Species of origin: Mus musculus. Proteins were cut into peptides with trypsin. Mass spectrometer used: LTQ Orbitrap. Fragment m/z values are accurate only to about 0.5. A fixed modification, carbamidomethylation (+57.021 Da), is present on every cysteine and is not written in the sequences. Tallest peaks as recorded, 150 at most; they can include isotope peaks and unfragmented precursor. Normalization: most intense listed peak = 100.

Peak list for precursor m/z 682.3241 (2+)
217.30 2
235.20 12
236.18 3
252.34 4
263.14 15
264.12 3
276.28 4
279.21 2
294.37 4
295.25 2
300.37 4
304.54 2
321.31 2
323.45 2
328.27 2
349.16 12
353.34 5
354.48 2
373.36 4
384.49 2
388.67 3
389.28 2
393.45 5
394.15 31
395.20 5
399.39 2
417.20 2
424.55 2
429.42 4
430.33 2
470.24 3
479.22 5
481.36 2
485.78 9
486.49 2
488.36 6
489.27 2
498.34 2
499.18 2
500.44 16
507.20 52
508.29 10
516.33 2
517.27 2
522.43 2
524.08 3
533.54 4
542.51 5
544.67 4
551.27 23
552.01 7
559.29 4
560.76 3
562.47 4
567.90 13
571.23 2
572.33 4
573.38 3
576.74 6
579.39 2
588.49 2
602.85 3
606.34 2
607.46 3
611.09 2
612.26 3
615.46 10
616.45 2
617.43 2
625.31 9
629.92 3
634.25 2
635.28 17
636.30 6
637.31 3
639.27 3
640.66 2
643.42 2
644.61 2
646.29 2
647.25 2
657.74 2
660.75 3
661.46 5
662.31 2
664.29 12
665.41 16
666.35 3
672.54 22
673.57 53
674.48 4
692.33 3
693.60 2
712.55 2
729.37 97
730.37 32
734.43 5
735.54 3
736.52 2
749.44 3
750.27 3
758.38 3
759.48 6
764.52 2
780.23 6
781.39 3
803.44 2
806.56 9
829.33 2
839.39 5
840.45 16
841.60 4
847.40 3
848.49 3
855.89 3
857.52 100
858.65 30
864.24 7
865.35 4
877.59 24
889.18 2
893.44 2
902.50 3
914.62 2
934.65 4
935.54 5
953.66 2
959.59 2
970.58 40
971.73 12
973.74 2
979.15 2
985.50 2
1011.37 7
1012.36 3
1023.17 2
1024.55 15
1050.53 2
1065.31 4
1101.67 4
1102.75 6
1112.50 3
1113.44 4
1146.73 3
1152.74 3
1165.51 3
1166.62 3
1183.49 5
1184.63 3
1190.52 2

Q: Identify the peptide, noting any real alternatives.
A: DFMIQGGDFTAR[+6.0201]
Reliability: 99%

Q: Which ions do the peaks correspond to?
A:
* 235.20 = a2 or y2-NH3
* 252.34 = y2
* 263.14 = b2
* 353.34 = y3
* 394.15 = b3
* 395.20 = b3 13C
* 485.78 = y9^2
* 500.44 = y4
* 507.20 = b4
* 508.29 = b4 13C
* 551.27 = y10^2
* 615.46 = y5
* 616.45 = y5 13C
* 625.31 = y11^2
* 635.28 = b5
* 636.30 = b5 13C
* 664.29 = a6
* 672.54 = y6
* 673.57 = p-H2O^2
* 692.33 = b6
* 729.37 = y7
* 730.37 = y7 13C
* 749.44 = b7
* 840.45 = y8-NH3
* 841.60 = y8-NH3 13C
* 847.40 = b8-NH3
* 857.52 = y8
* 858.65 = y8 13C
* 970.58 = y9
* 971.73 = y9 13C
* 1011.37 = b9
* 1012.36 = b9 13C
* 1101.67 = y10
* 1112.50 = b10
* 1165.51 = b11-H2O
* 1183.49 = b11
* 1184.63 = b11 13C

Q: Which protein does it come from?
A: Peptidyl-prolyl cis-trans isomerase C (Ppic, P30412), residues 93 to 104.

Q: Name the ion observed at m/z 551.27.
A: Assignment for m/z 551.27: y10^2, i.e. the last 10 residues (MIQGGDFTAR), charge 2+.